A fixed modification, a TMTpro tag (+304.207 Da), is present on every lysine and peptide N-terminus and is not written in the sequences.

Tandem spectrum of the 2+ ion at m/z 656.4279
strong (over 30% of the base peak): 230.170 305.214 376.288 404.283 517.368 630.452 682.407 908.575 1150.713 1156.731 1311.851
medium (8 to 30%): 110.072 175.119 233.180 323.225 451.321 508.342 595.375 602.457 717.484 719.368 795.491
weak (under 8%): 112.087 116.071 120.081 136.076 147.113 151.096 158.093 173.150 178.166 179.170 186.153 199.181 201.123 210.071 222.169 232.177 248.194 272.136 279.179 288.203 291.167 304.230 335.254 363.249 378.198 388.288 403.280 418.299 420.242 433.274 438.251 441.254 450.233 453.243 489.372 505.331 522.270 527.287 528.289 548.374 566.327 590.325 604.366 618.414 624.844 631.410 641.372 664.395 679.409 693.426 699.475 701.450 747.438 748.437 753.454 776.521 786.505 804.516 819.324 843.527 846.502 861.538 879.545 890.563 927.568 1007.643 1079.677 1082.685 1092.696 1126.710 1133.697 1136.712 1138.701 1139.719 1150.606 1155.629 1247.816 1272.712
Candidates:
1) VLISSGK (99%)
Mods: only the fixed ones
Elemental formula: C47[13C]14H108N10[15N]4O16
Calculated mass: 1310.8419 Da
Precursor error: -0.5 ppm
Protein's organism: Homo sapiens
Neutral mass: 1310.841 Da
Order not fixed by the main ion series: none
Peak labels: 201.123 = int IS, 305.214 = whole tag, 376.288 = a1, 404.283 = b1, 451.321 = y1, 489.372 = a2, 508.342 = y2, 517.368 = b2, 595.375 = y3, 602.457 = a3, 630.452 = b3, 664.395 = y4-H2O, 682.407 = y4, 699.475 = b4-H2O, 717.484 = b4, 776.521 = a5, 786.505 = b5-H2O, 795.491 = y5, 804.516 = b5, 843.527 = b6-H2O, 861.538 = b6, 890.563 = y6-H2O, 908.575 = y6, 1311.851 = parent

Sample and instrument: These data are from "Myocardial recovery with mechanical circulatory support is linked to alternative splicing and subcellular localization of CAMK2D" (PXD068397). The sample was sourced from Homo sapiens. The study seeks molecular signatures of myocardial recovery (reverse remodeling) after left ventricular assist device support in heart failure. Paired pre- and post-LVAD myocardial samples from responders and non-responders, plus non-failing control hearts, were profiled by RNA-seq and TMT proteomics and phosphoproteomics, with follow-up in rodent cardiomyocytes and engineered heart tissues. The peptides result from digestion with trypsin. Measurements were performed with Q Exactive HF-X as the instrument. The peak lists were processed by MaxQuant, which moves fragments of known charge to their 1+ m/z.